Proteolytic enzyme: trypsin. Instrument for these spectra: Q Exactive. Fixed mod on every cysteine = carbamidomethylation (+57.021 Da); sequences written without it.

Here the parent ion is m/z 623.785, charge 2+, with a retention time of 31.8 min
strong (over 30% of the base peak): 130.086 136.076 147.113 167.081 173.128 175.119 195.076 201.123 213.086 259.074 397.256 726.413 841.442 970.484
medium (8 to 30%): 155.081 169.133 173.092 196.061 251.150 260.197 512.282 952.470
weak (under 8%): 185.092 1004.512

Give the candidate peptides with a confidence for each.
EM(ox)EDTLN(deam)HLK, probability 0.99

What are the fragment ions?
130.086	y1-NH3
147.113	y1
213.086	b2-CH4SO
251.150	int(HL)
259.074	b2-H2O
260.197	y2
397.256	y3
512.282	y4
726.413	y6
841.442	y7
952.470	y8-H2O
970.484	y8

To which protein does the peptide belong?
Insulin-like growth factor-binding protein 3 (IGFBP3, P17936), residues 216 to 225.

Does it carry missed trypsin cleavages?
No missed cleavages.

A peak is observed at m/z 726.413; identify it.
Assignment for m/z 726.413: y6, i.e. the last 6 residues (TLNHLK), charge 1+.

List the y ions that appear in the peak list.
y1, y2, y3, y4, y6, y7 and y8.